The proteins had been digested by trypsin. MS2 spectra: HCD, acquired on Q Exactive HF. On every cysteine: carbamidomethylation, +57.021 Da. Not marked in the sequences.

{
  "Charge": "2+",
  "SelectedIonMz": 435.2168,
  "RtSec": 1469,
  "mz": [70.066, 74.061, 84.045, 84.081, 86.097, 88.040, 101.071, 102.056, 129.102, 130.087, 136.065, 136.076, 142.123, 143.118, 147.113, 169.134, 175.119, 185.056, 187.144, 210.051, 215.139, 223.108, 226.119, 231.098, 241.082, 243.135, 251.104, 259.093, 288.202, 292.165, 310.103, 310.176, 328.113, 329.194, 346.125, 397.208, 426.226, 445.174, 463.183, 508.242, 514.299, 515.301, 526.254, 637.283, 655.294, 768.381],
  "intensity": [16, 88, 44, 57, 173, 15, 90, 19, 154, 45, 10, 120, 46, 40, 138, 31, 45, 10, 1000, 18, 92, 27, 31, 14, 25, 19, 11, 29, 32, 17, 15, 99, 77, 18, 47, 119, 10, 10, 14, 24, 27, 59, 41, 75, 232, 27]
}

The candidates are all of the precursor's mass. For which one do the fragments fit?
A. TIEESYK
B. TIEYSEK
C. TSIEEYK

Chosen: A (TIEESYK). Series b and y, matched ions: 7 for A, 5 for B and 3 for C.

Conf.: very strong
Ion assignments: {"74.06": "a1", "84.05": "immonium E-H2O", "84.08": "immonium K-NH3", "86.10": "immonium L/I", "102.06": "immonium E", "129.10": "y1-H2O", "130.09": "y1-NH3", "136.08": "immonium Y", "147.11": "y1", "187.14": "a2", "215.14": "b2", "223.11": "int SY-CO", "231.10": "int EE-CO", "241.08": "int EE-H2O", "243.14": "int IE", "251.10": "int SY", "259.09": "int EE", "292.17": "y2-H2O", "310.18": "y2", "328.11": "int EES-H2O", "346.13": "int EES", "397.21": "y3", "508.24": "y4-H2O", "526.25": "y4", "637.28": "y5-H2O", "655.29": "y5", "768.38": "y6"}